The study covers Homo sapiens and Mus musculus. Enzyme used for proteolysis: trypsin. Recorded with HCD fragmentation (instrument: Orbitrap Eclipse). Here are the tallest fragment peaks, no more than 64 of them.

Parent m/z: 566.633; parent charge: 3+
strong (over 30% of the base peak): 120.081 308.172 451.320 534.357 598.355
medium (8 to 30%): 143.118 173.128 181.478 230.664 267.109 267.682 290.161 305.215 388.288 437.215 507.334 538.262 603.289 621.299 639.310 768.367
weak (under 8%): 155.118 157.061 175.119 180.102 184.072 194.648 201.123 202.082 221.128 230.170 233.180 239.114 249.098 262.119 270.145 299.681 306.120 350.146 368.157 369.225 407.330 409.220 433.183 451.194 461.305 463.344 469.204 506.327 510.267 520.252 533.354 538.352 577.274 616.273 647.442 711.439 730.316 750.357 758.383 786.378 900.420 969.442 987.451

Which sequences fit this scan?
GIHETTFNSIM(ox)K(tmtpro), very strong, 99%

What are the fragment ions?
120.081  imm F
143.118  a2
173.128  int. SI-CO
184.072  int. NS-H2O
201.123  int. SI
202.082  int. NS
239.114  int. HE-CO
249.098  int. HE-H2O
262.119  int. FN
267.109  int. HE
267.682  y2-CH4SO^2
290.161  b3-H2O
299.681  y2^2
305.215  cleaved tag
308.172  b3
350.146  int. HET-H2O
368.157  int. HET
409.220  a4
437.215  b4
451.320  y1
469.204  int. HETT
510.267  a5
520.252  b5-H2O
534.357  y2-CH4SO
538.262  b5
598.355  y2
621.299  b6-H2O
639.310  b6
647.442  y3-CH4SO
711.439  y3
758.383  a7
768.367  b7-H2O
786.378  b7
900.420  b8
969.442  b9-H2O
987.451  b9

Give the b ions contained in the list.
b3, b4, b5, b6, b7, b8 and b9.

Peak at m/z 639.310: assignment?
The peak at m/z 639.310 comes from b6, that is, the first 6 residues (GIHETT), charge 1+.